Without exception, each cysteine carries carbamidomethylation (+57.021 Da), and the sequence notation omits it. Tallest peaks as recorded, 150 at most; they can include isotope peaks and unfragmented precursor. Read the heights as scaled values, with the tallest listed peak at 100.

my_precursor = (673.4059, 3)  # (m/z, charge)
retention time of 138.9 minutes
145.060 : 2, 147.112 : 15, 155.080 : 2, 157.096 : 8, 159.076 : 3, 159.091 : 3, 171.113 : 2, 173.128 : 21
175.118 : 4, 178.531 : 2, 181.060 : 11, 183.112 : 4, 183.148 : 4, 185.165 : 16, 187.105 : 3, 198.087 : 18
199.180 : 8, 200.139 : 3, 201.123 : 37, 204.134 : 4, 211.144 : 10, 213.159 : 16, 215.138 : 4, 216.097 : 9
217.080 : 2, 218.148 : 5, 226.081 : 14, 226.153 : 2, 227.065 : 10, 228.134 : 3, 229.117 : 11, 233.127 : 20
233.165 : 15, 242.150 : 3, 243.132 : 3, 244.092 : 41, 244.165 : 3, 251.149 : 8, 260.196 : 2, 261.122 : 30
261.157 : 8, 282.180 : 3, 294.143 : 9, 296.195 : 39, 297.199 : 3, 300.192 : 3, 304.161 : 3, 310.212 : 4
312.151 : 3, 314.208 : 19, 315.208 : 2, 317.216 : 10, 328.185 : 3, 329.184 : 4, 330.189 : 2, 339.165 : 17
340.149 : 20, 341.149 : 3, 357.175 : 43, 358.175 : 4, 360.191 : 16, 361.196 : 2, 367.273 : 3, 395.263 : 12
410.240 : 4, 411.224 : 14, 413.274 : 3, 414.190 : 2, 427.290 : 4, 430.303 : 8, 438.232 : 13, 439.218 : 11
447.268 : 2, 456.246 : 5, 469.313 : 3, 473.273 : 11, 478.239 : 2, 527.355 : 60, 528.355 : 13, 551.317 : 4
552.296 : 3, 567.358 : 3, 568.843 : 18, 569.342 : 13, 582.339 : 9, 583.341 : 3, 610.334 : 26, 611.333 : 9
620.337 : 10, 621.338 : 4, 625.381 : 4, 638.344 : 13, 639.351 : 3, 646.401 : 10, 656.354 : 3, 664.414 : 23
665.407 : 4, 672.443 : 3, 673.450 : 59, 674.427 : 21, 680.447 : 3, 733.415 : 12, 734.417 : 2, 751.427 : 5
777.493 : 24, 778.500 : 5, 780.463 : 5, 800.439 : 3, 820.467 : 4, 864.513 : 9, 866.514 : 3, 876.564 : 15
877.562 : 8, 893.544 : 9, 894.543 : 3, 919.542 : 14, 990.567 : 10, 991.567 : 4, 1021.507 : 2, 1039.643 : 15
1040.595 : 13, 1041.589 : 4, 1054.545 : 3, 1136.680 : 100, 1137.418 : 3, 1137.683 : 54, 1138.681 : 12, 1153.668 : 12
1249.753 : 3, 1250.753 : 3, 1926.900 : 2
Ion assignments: y1 = 147.112, internal VA = 171.113, internal LP-CO = 183.148, internal LV-CO = 185.165, y2-H2O = 200.139, y2-NH3 = 201.123, internal LP = 211.144, internal LV = 213.159, a2 = 216.097, y2 = 218.148, b2-H2O = 226.081, b2-NH3 = 227.065, internal DL = 229.117, internal PY-CO = 233.127, b2 = 244.092, internal LH = 251.149, internal PY = 261.122, internal ISL-H2O = 296.195, internal ISL-H2O isotope = 297.199, y3-NH3 = 300.192, internal PLV = 310.212, internal ISL = 314.208, internal ISL isotope = 315.208, y3 = 317.216, internal DLV = 328.185, a3 = 329.184, b3-H2O = 339.165, b3-NH3 = 340.149, b3-NH3 isotope = 341.149, b3 = 357.175, b3 isotope = 358.175, internal PYV = 360.191, internal PYV isotope = 361.196, y4-NH3 = 413.274, internal ISLL = 427.290, y4 = 430.303, b4-H2O = 438.232, b4-NH3 = 439.218, internal VLHP = 447.268, b4 = 456.246, internal LPYV = 473.273, y5 = 527.355, y5 isotope = 528.355, b5-H2O = 551.317, b5-NH3 = 552.296, y10 2+ = 568.843, y10 2+ isotope = 569.342, internal PYVLH = 610.334, internal PYVLH isotope = 611.333, y11 2+ = 625.381, b6-H2O = 638.344, b6-H2O isotope = 639.351, b6 = 656.354, y6 = 664.414, b7-H2O = 751.427, y7 = 777.493, y7 isotope = 778.500, b8-H2O = 864.513, y8 = 876.564, y8 isotope = 877.562, y9 = 1039.643, y10 = 1136.680, y10 isotope = 1137.683, y10 2nd isotope = 1138.681, y11 = 1249.753, y11 isotope = 1250.753
Candidate: QDLVISLLPYVLHPLVAK (confident)
Formula: C97H160N22O24
Theoretical neutral mass: 2017.1976 Da
Backbone bonds with an ion: 15 of 17
Taxon: Homo sapiens

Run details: Sample species: Homo sapiens. Enzyme: trypsin. Instrument used: Q Exactive HF.